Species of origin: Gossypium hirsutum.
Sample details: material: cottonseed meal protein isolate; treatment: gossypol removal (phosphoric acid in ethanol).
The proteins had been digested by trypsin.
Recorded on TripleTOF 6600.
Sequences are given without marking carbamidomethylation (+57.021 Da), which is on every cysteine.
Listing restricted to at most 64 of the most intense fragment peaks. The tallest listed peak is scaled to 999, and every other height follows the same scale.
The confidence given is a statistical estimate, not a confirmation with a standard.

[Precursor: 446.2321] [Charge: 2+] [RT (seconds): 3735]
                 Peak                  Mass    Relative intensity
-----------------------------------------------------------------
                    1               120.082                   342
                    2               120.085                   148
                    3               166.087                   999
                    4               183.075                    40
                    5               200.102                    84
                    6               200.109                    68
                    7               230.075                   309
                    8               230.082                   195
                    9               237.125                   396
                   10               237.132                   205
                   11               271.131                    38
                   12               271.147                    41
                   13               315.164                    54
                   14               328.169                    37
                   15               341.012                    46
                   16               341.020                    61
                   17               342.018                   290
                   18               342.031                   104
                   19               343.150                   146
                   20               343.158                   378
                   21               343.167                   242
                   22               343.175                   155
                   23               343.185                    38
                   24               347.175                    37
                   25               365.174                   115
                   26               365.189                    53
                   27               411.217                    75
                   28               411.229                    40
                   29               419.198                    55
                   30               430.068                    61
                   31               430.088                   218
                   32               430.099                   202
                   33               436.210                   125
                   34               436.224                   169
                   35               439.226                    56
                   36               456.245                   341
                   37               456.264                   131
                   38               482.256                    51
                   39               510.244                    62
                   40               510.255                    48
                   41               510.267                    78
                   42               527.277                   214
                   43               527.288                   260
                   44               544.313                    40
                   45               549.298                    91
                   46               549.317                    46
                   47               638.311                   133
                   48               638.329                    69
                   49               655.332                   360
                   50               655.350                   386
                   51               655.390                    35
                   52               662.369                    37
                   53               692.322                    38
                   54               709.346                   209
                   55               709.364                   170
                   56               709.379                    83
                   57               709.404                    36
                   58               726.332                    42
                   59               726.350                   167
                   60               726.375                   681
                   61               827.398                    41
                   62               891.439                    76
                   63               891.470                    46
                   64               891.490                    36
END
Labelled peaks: y1 at 166.087 | y2 at 237.125 | y3 at 365.189 | y4 at 436.224 | y5 at 549.298 | b2 at 230.075 | b3 at 343.158 | b4 at 456.245 | b5 at 527.277 | b6 at 655.332 | b7 at 726.375 | y4-NH3 at 419.198 | b4-NH3 at 439.226 | b5-NH3 at 510.255 | b6-NH3 at 638.311 | b7-NH3 at 709.346 | a3 at 315.164 | int. AQ at 200.102 | immonium F at 120.082
Best hit: DNLLAQAF, 99%
Mods: none; Theoretical neutral mass: 890.4498 Da; Neutral mass: 890.450 Da; Stretches of unproven order: D1-N2